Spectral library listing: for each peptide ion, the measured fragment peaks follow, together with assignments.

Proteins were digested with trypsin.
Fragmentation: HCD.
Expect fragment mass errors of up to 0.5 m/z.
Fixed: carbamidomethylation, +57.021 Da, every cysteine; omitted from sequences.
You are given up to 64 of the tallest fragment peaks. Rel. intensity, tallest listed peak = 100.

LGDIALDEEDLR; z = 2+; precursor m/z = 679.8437
120.12;100,274.09;92,178.05;74,468.17;65,234.08;60,
286.12;58 [b3],428.08;53,960.56;51 [y8],288.21;46 [y2],776.41;40 [y6],
210.03;35,889.47;35 [y7],469.19;30,201.11;27,289.12;26,
661.35;26 [y5],185.11;24,183.14;23,160.08;21,961.61;21 [y8 13C],
429.15;21,165.14;20,129.13;20,179.04;18,339.20;18,
235.08;18,275.07;18,261.12;18,171.16;17 [b2],276.19;17,
1245.75;16 [y11],212.01;16,175.12;16 [y1],136.13;16,173.13;16,
888.49;15,670.40;15,176.02;15,195.05;14,371.31;14 [a4],
211.09;14,343.18;14,194.03;13,357.05;13,230.10;13,
533.32;13,817.59;12,662.43;12 [y5 13C],157.09;12 [y1-H2O],133.11;11,
890.55;11 [y7 13C],272.07;11,285.10;11,215.12;11,262.16;10,
229.09;10,147.11;10,240.10;10,190.01;10,231.05;10,
294.19;10,155.10;10,170.09;10,187.13;10
How sure: 0.99